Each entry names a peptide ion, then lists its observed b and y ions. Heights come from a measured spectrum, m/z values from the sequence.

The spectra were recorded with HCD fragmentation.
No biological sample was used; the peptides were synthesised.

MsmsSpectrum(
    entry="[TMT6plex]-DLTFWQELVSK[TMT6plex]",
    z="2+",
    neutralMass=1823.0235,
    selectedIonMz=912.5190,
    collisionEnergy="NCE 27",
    mz=np.array([345.20,376.28,458.28,463.31,559.33,562.38,675.46,706.40,804.50,892.48,932.56,1020.54,1118.64,1149.58,1262.66,1265.71,1361.73,1366.76,1448.76]),
    relInt=np.array([55,41,46,100,55,44,36,53,30,38,40,18,35,20,18,15,21,15,4]),
    ann=["b1","y1","b2","y2","b3","y3","y4","b4","y5","b5","y6","b6","y7","b7","b8","y8","b9","y9","b10"]
)

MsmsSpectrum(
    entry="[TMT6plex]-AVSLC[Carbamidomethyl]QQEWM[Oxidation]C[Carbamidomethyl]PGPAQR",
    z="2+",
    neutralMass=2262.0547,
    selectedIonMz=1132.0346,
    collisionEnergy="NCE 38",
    mz=np.array([175.12,301.21,303.18,374.21,400.28,471.27,487.31,528.29,600.39,625.34,760.42,785.37,888.48,1016.54,1145.58,1331.66]),
    relInt=np.array([27,100,6,2,63,16,61,11,28,67,22,18,18,16,23,7]),
    ann=["y1","b1","y2","y3","b2","y4","b3","y5","b4","y6","b5","y7","b6","b7","b8","b9"]
)

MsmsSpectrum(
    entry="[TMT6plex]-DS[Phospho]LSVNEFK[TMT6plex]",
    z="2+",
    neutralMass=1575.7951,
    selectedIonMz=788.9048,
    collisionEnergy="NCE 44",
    mz=np.array([345.20,376.28,523.34,652.39,766.43,865.50,952.53,1065.61]),
    relInt=np.array([100,69,54,15,27,12,10,6]),
    ann=["b1","y1","y2","y3","y4","y5","y6","y7"]
)

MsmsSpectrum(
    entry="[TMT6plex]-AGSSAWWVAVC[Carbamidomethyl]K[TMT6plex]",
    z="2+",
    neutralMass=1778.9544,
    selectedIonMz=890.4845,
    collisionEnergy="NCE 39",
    mz=np.array([301.21,358.23,376.28,445.26,532.29,536.31,603.33,635.37,706.41,789.41,805.48,975.49,991.56,1074.56,1145.59,1177.64,1244.66]),
    relInt=np.array([31,12,56,24,47,82,78,42,72,100,50,61,37,37,29,8,15]),
    ann=["b1","b2","y1","b3","b4","y2","b5","y3","y4","b6","y5","b7","y6","b8","b9","y7","b10"]
)

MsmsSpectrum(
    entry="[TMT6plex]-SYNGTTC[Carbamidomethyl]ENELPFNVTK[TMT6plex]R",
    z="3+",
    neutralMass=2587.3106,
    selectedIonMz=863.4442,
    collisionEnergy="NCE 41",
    mz=np.array([175.12,317.20,480.27,497.31,532.38,545.83,594.31,602.37,633.42,651.33,732.49,752.38,846.54,853.43,993.60,1013.46,1090.66,1142.50,1203.74,1385.58]),
    relInt=np.array([55,64,33,11,11,63,45,20,10,38,12,64,11,57,11,25,100,18,16,12]),
    ann=["y1","b1","b2","y6^2","y2","y7^2","b3","y8^2","y3","b4","y4","b5","y5","b6","y6","b7","y7","b8","y8","b10"]
)

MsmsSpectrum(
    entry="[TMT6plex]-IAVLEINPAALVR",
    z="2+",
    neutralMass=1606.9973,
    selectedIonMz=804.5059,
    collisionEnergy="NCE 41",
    mz=np.array([175.12,274.19,343.25,387.27,414.29,458.31,513.36,529.35,626.44,740.44,755.49,853.53,868.57,982.61,1095.65,1194.72,1265.76]),
    relInt=np.array([66,6,87,7,100,9,75,2,37,16,84,31,26,50,24,19,37]),
    ann=["y1","y2","b1","y3","b2","y4","b3","y5","b4","y7","b5","y8","b6","b7","y10","y11","y12"]
)

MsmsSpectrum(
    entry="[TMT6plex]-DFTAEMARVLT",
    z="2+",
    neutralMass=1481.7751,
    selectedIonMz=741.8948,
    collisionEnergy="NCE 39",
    mz=np.array([120.07,233.15,345.20,488.32,492.27,559.36,576.29,593.31,625.82,664.35,682.37,690.40,793.39,819.44,890.48,924.43,991.52,995.47,1138.59]),
    relInt=np.array([3,6,81,4,21,6,84,28,24,38,19,22,100,6,12,32,16,19,35]),
    ann=["y1","y2","b1","y4","b2","y5","b8^2","b3","b9^2","b4","b10^2","y6","b5","y7","y8","b6","y9","b7","y10"]
)

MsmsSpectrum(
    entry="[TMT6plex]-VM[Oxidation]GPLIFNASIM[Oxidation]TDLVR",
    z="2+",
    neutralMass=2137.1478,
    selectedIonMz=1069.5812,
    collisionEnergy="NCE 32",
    mz=np.array([175.12,274.19,329.24,387.27,476.27,502.30,533.30,603.35,630.35,743.43,856.52,950.50,1003.58,1021.53,1117.63,1135.58,1188.66,1275.70,1282.65,1388.78,1395.73,1605.87,1662.89]),
    relInt=np.array([45,6,100,84,26,29,13,13,3,19,35,6,16,6,10,6,10,6,13,6,3,3,6]),
    ann=["y1","y2","b1","y3","b2","y4","b3","y5","b4","b5","b6","y8","b7","y9","b8","y10","b9","b10","y11","b11","y12","y14","y15"]
)

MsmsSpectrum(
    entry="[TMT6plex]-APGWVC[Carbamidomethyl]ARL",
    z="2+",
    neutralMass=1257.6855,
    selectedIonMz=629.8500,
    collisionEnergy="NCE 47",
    mz=np.array([132.10,288.20,301.21,359.24,398.26,455.28,519.27,618.34,641.36,740.43,804.42,861.44,900.46,958.49]),
    relInt=np.array([2,9,100,12,5,46,8,7,43,11,3,7,3,17]),
    ann=["y1","y2","b1","y3","b2","b3","y4","y5","b4","b5","y6","y7","b6","y8"]
)

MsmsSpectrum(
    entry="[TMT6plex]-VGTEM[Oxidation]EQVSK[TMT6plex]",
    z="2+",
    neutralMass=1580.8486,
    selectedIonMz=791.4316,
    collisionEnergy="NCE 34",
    mz=np.array([329.24,376.28,386.26,463.31,487.31,562.38,616.35,690.43,819.48]),
    relInt=np.array([100,67,33,83,33,33,50,33,17]),
    ann=["b1","y1","b2","y2","b3","y3","b4","y4","y5"]
)

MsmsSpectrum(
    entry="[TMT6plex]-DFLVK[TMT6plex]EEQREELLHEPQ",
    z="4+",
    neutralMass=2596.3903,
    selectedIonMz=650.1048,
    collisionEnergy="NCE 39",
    mz=np.array([147.08,244.13,345.20,492.27,531.34,535.31,578.33,595.86,605.35,621.34,659.03,660.38,696.73,704.42,724.41,742.42,785.43,802.46,866.99,931.51,988.05,1044.59]),
    relInt=np.array([40,100,9,4,5,1,4,5,5,27,25,9,25,3,2,10,6,2,2,18,16,9]),
    ann=["y1","y2","b1","b2","b5^2","b9^3","b10^3","b6^2","b3","b11^3","b12^3","b7^2","b13^3","b4","b8^2","b14^3","b15^3","b9^2","b10^2","b11^2","b12^2","b13^2"]
)

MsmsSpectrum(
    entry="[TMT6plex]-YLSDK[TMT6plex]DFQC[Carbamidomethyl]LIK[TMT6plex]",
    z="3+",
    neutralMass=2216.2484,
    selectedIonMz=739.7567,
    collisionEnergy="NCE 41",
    mz=np.array([376.28,393.23,489.36,506.32,533.32,590.83,593.35,602.44,664.37,708.38,728.40,755.45,762.47,808.41,812.96,856.48,864.96,890.53,913.02,921.50,1037.60,1152.63,1180.66,1455.79]),
    relInt=np.array([100,64,51,29,5,75,12,27,13,55,28,21,28,29,3,7,9,11,8,5,22,8,8,2]),
    ann=["y1","b1","y2","b2","b5^2","b6^2","b3","y3","b7^2","b4","b8^2","y8^2","y4","b9^2","y9^2","y10^2","b10^2","y5","y11^2","b11^2","y6","y7","b6","b8"]
)

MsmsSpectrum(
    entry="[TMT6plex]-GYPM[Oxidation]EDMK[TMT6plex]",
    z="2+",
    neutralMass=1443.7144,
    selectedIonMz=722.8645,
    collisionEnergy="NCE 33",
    mz=np.array([287.19,376.28,450.26,498.24,507.32,622.34,751.39,938.41,995.47]),
    relInt=np.array([27,18,100,18,100,18,9,27,27]),
    ann=["b1","y1","b2","y6^2","y2","y3","y4","b6","y6"]
)